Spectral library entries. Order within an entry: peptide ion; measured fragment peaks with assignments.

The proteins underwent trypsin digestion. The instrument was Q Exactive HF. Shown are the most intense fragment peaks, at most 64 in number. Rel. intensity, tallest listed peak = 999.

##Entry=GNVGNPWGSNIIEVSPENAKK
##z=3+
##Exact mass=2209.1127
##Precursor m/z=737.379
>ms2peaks
120.0813 = 290
125.0712 = 114
127.0506 = 331
129.1026 = 684 y1-H2O
130.0654 = 104
130.0863 = 153 y1-NH3
136.0759 = 618
143.1175 = 163
147.1129 = 242 y1
155.0452 = 208 b2-NH3
157.0976 = 136
159.0916 = 137 imm. W
169.0976 = 199
169.1335 = 176
171.1124 = 146
172.0718 = 999 b2
175.1194 = 114
197.1281 = 179
199.1081 = 101
200.1394 = 147
201.1227 = 108
217.0822 = 149
217.1354 = 136
224.0667 = 260
226.1183 = 250
227.1026 = 154
243.1395 = 99
245.1296 = 187
256.1443 = 283
259.1539 = 133
269.1250 = 106 int GNP
271.1404 = 217 b3
275.2084 = 143 y2
283.1397 = 104
284.1387 = 247
311.1359 = 158 b4-NH3
335.1349 = 132
341.1527 = 189
346.2454 = 98 y3
380.1585 = 199
412.1846 = 129 int PENA
425.1790 = 155 b5-NH3
428.1808 = 120 int SPEN
442.2026 = 126 b5
458.2994 = 129
460.2935 = 136 y4
499.2142 = 99
523.2465 = 114
525.2151 = 133
540.2755 = 176 int PENAK
542.2350 = 171 int PWGSN
559.3070 = 169
627.3224 = 143
655.3232 = 277 int PWGSNI
686.3799 = 557 y6
695.3458 = 103
773.4176 = 602 y7
787.4214 = 419
872.4789 = 269 y8
941.4933 = 170
983.5081 = 145 y9-H2O
1001.5230 = 428 y9
1114.6075 = 403 y10
1485.7877 = 189 y14
//
ID confidence: 0.99

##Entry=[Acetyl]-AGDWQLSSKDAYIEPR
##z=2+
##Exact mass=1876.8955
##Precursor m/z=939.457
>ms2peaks
120.0810 = 166
129.1025 = 309
130.0647 = 87
132.0808 = 111
136.0755 = 396 imm. Y
147.1129 = 133
159.0777 = 78
159.0916 = 999 imm. W
169.1345 = 126
172.1094 = 74
173.0919 = 77
175.1187 = 116 y1
185.1648 = 85
197.1296 = 96
215.1406 = 79
244.1271 = 70 int KD
245.1273 = 104
249.1591 = 67
272.1714 = 812 y2
286.1026 = 179 b3
298.1189 = 152
302.8069 = 301
315.1440 = 199 int WQ
328.1143 = 71
339.1970 = 69
341.1240 = 79
365.2220 = 70
387.1487 = 77
394.1750 = 75
444.1889 = 137 a4
472.1823 = 321 b4
473.1789 = 86
748.3914 = 353 y6
832.4089 = 127
863.4230 = 126 y7
991.5071 = 100 y8
1078.5620 = 156 y9
1165.5786 = 328 y10
1278.6525 = 178 y11
//
ID confidence: 0.99

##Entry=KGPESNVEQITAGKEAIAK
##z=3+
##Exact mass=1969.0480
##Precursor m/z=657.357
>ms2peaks
120.0810 = 266
126.0551 = 94
129.0661 = 139
129.1022 = 999 y1-H2O
130.0499 = 146
130.0860 = 181 y1-NH3
136.0756 = 409
138.0561 = 88
141.1022 = 130
145.0965 = 73
147.0766 = 91
147.1131 = 208 y1
156.0780 = 84
159.0760 = 99
159.0901 = 82
169.0975 = 91 b2-NH3
169.1338 = 105
171.1127 = 85
173.0922 = 122
173.1291 = 111
175.1186 = 373
181.0969 = 119
185.0917 = 97
185.1649 = 110
186.1237 = 162 b2
195.1138 = 87
197.1287 = 79
201.0873 = 101
201.1229 = 202 y2-NH3
212.1024 = 105
215.1394 = 123
216.0987 = 145
218.1485 = 113 y2
218.4802 = 126
226.1183 = 137
227.1021 = 171
240.1365 = 90
244.1288 = 170
258.1093 = 103
278.1171 = 80
300.1176 = 89
300.1546 = 84
341.1813 = 280
416.2121 = 86
457.2386 = 99
471.2829 = 98
516.3318 = 91
570.3260 = 87
613.2962 = 133 b6
671.3728 = 117
712.3544 = 173 b7
717.4045 = 132
787.4633 = 107 y8
841.4032 = 166 b8
888.5049 = 208 y9
969.4623 = 262 b9
1119.5916 = 92
1253.6174 = 79
//
ID confidence: 0.99

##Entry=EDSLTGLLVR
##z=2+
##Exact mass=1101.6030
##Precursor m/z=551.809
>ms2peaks
120.0808 = 147
129.1023 = 49
136.0758 = 98
155.0812 = 74
157.1334 = 47
158.0924 = 59 y1-NH3
171.1124 = 47 int GL
171.1497 = 54
173.0918 = 71
173.1275 = 166 int SL-CO
175.1189 = 409 y1
181.0609 = 174
184.0905 = 95
185.1655 = 59
197.1281 = 78 int LT-H2O
199.0708 = 181
199.1059 = 71
201.1237 = 116 int SL
215.1388 = 60 int LT
217.0822 = 80 a2
227.0663 = 199 b2-H2O
245.0756 = 193 b2
257.1606 = 114 y2-NH3
268.0947 = 47
272.1620 = 106 int LTG
274.1877 = 92 y2
284.1967 = 87 int GLL
286.1036 = 71
295.1039 = 44
296.0877 = 119
297.0870 = 44
302.7920 = 68
305.1269 = 53
314.0978 = 187 b3-H2O
321.1570 = 46
322.1555 = 128
323.2565 = 97
324.2640 = 60
332.1088 = 94 b3
367.3096 = 62
370.2482 = 75 y3-NH3
381.1765 = 113
385.2458 = 48 int LTGL
387.2708 = 219 y3
395.3016 = 90
399.1856 = 81
484.3200 = 44
488.3609 = 78
500.3564 = 91 y4
506.3730 = 40
507.3970 = 51
510.2162 = 41
516.3239 = 40
533.3717 = 247
534.2924 = 46
535.3051 = 48
557.3769 = 672 y5
614.3905 = 61
658.4224 = 999 y6
668.4070 = 41
759.0501 = 41
771.5076 = 135 y7
858.5383 = 232 y8
859.5308 = 62
//
ID confidence: 0.99